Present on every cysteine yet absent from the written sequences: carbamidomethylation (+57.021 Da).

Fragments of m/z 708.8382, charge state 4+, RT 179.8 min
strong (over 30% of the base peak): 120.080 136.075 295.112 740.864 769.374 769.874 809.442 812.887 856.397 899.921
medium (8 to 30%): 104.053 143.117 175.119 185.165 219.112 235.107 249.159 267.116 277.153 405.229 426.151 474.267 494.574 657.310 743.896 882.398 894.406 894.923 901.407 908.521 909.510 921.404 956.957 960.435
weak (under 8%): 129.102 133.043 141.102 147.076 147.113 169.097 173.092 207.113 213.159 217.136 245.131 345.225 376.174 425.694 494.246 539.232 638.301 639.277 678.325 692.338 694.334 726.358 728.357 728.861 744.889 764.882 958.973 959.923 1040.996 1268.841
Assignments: y1 at 175.119, y3 at 345.225, y4 at 474.267, y12(2+) at 692.338, y13(2+) at 740.864, y13(3+) at 494.246, y14(2+) at 769.374, y15(2+) at 812.887, y16(2+) at 856.397, y17(2+) at 899.921, b2 at 295.112, b3 at 426.151, b4 at 539.232, b5 at 638.301, b20(2+) at 1040.996, a2 at 267.116, int. PA-CO at 141.102, int. PA at 169.097, int. IV-CO at 185.165, int. IV at 213.159, int. MI-CO at 217.136, int. MI at 245.131, int. MMI at 376.174, M immonium at 104.053, Y immonium at 136.075, y14(2+) M+1 at 769.874
Ranking:
#1 YMMIVDPAISSSGPAGSYRPYDEGLR	confident
Mods: none
Theoretical neutral mass: 2831.3259 Da
Matched intensity: 52%
Cleavages seen: 14 of 25
Protein's organism: Homo sapiens
Residues whose order the peaks leave open: Y1-M2, D6-I9, A15-P20, Y21-D22, G24-L25

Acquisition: Taxon: Homo sapiens. Recorded for this sample: material: FFPE prostate tissue; method: super-SILAC spike-in, SAX fractionation, Q Exactive. Protease: trypsin. Fragmented using HCD.